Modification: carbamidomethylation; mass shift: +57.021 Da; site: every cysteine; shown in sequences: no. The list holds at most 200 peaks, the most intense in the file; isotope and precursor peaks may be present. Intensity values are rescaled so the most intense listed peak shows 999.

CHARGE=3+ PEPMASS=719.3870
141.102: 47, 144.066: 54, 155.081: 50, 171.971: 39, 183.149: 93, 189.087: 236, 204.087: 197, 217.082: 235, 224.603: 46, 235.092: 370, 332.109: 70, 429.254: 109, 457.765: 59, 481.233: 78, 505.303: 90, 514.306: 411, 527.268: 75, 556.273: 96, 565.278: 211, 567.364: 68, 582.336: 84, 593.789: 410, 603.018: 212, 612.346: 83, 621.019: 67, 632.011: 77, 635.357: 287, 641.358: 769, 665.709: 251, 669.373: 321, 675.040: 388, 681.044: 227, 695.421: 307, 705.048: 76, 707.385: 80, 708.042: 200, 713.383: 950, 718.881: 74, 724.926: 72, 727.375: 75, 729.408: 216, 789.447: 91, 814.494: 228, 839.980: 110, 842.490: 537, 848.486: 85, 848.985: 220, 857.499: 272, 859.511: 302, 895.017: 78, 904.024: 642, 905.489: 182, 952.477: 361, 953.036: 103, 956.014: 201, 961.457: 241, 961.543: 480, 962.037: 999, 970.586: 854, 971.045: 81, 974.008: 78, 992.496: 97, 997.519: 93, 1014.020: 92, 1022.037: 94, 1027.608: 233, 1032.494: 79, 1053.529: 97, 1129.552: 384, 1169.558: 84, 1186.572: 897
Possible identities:
* LPLRSQFKGPAPRETKDTD: 99%
PTMs: none
Elemental formula: C94H154N28O30
Calculated mass: 2155.1386 Da
Mass error: +0.3 ppm
Measured neutral mass: 2155.139 Da
Explained peaks:
ion	m/z
y2	235.092
y8	961.457
y8 2+	481.233
y9	1032.494
y10	1129.552
y10 2+	565.278
y11	1186.572
y11 2+	593.789
y18 2+	1022.037
b5	567.364
b6	695.421
b7	842.490
b8	970.586
b9	1027.608
b9 2+	514.306
b13 2+	724.926
b14 2+	789.447
b15 2+	839.980
b16 2+	904.024
b17 2+	961.543
y2-H2O	217.082
y3-H2O	332.109
y10-H2O 2+	556.273
b9-H2O 2+	505.303
b16-H2O 2+	895.017
a2	183.149
a7	814.494
p-H2O 3+	713.383
int(GP)	155.081
int(PLRSQ)	582.336
int(PRETK)	612.346
int(PRETKD)	727.375
int(PLRSQF)	729.408
b17 2+ iso1	962.037

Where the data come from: The workflow contained no protease digestion step. Acquisition was done on Q Exactive.